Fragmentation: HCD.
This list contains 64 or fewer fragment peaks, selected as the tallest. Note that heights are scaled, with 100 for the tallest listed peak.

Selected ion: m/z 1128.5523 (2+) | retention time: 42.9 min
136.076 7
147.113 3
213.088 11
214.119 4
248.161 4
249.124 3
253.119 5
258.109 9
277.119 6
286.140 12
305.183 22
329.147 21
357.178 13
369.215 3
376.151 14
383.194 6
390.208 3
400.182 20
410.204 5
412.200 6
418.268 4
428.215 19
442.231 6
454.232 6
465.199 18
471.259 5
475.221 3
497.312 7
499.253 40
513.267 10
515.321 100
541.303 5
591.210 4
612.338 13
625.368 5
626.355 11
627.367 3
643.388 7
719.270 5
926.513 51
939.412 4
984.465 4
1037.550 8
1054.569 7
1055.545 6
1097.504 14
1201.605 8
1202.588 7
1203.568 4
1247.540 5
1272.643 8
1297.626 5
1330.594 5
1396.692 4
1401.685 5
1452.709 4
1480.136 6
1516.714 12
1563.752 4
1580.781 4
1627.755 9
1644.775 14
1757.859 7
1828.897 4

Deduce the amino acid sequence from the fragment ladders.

Neutral mass 2255.090 Da (precursor m/z 1128.5523, 2+).

Reading from the C-terminal end, the y series starts at water plus a proton (19.018):
y1 147.113: +128.095 = K
y2 248.161: +101.048 = T
y3 305.183: +57.022 = G
y4 418.268: +113.085 = L/I
y5 515.321: +97.053 = P
y 926.513: +411.192 = residues left unassigned
y 1054.569: +128.056 = Q
y 1201.605: +147.036 = M(+15.99)
y 1272.643: +71.038 = A
y 1401.685: +129.042 = E
y 1516.714: +115.029 = D
y 1644.775: +128.061 = Q
y 1757.859: +113.084 = L/I
y 1828.897: +71.038 = A
Whole peptide (MH+) minus the last y ion: 427.20 = residues left unassigned

The b series goes from the N-terminus, and its starting value is a proton (1.007):
b 286.140: +285.133 = a gap, perhaps E + R, or V + W
b 357.178: +71.038 = A
b 428.215: +71.037 = A
b 499.253: +71.038 = A
b 612.338: +113.085 = L/I
b 984.465: +372.127 = residues left unassigned
b 1330.594: +346.129 = a gap, perhaps C(+57.02) + W

Reading, N- to C-terminus: <285.133>AAALQDEAM(ox)Q<411.192>PLGTK (unresolved stretches are given as masses). Read L as L or I.

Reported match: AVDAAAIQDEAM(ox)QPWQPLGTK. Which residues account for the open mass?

AVD weighs 285.132, for the gap of 285.133.
PWQ weighs 411.191, for the gap of 411.192.
Its calculated mass is 2255.089 Da, and the precursor gives 2255.090.

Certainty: very high, 99%
Peak annotations:
y1: 147.113
internal AAA: 214.119
y2: 248.161
internal DAA: 258.109
b3: 286.140
y3: 305.183
internal DAAA: 329.147
b4: 357.178
internal PLGT: 369.215
b5-H2O: 410.204
internal QPW: 412.200
y4: 418.268
b5: 428.215
a6: 471.259
y5-H2O: 497.312
b6: 499.253
y5: 515.321
b7: 612.338
y6-H2O: 625.368
y6-NH3: 626.355
y8: 926.513
b10: 984.465
y9-NH3: 1037.550
y9: 1054.569
y10: 1201.605
y11: 1272.643
b13: 1330.594
y12: 1401.685
y13-CH4SO: 1452.709
y13: 1516.714
y14-CH4SO: 1580.781
y14-NH3: 1627.755
y14: 1644.775
y15: 1757.859
y16: 1828.897